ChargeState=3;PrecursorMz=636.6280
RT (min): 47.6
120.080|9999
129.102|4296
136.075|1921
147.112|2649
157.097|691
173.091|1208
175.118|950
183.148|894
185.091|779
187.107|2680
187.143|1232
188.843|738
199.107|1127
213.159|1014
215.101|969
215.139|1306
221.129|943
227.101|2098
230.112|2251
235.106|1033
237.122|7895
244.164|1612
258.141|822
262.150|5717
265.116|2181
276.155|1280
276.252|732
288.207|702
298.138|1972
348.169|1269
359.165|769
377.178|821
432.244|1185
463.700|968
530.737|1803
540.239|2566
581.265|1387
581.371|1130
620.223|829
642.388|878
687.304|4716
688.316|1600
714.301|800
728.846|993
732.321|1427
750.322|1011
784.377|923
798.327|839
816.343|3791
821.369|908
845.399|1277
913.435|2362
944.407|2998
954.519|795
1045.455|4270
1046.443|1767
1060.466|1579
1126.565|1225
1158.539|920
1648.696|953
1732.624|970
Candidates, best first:
1. TYTSPEAITQEFYDSR - secure
Molecular formula: C84H122N20O31 | Calculated mass: 1906.8585 Da | Precursor error: +1.9 ppm | Cleavages seen: 10 of 15 | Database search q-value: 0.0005 | Neutral mass: 1906.862 Da | Order not shown by the fragments: T1-Y2, T3-A7
Annotated peaks: 175.12: y1 +R, 262.15: y2 +S, 377.18: y3 +D, 540.24: y4 +Y, 687.30: y5 +F, 816.34: y6 +E, 944.41: y7 +Q, 1045.46: y8 +T, 1158.54: y9 +I, 265.12: b2 +TY, 750.32: b7, 359.17: y3-H2O, 463.70: y7-H2O²⁺, 732.32: b7-H2O, 845.40: b8-H2O, 237.12: a2, 157.10: int SP-CO, 185.09: int SP, 187.14: int IT-CO, 199.11: int PE-CO, 215.14: int IT, 227.10: int PE, 230.11: int TQ, 298.14: int PEA, 120.08: imm F, 136.08: imm Y

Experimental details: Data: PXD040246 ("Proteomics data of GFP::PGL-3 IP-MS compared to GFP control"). The biological material was derived from Caenorhabditis elegans. Sample details: material: embryos; treatment: heat stress (26 °C); extract: GFP-Trap immunoprecipitation. The proteins were cleaved with trypsin. Acquisition details: instrument Orbitrap Exploris 480, fragmentation HCD.